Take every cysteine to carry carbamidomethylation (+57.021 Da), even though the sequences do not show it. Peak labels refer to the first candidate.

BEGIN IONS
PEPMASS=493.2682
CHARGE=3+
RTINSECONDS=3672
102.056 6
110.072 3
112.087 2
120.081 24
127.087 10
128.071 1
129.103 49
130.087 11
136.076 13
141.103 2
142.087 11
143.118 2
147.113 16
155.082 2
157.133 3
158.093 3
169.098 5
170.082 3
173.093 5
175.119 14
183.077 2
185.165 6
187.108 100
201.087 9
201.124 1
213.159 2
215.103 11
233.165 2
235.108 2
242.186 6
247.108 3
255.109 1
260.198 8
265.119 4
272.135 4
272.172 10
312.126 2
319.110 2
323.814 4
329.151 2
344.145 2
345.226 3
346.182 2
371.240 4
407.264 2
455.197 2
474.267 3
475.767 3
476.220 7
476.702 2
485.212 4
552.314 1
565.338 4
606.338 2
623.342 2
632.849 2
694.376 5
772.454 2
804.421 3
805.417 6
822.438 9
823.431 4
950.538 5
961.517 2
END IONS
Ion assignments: 102.056 immonium E, 120.081 immonium F, 129.103 y1-H2O, 130.087 y1-NH3, 147.113 y1, 173.093 internal-EA-CO, 183.077 internal-EA-H2O, 187.108 a2, 201.087 internal-EA, 215.103 b2, 235.108 internal-SF, 242.186 y2-H2O, 260.198 y2, 344.145 b3, 407.264 y3, 475.767 y8^2, 565.338 y5, 623.342 y11-H2O^2, 694.376 y6, 804.421 y7-H2O, 805.417 y7-NH3, 822.438 y7, 950.538 y8
Matches:
1) DVEALKQEASFLK (almost certain)
Mods: none | Precursor mass error: +0.2 ppm | Matched intensity: 65% | Bond coverage: 9 of 12 | From protein: Conserved oligomeric Golgi complex subunit 7 (COG7, P83436) | Residues: 72-84 | Order not fixed by the main ion series: D1-V2, A4-L5, A9-S10

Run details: organism=Homo sapiens. Experimental condition: material: colon tissue; method: LC-MS/MS, Q Exactive HF. Enzyme used for proteolysis: trypsin. Precursors were fragmented using HCD.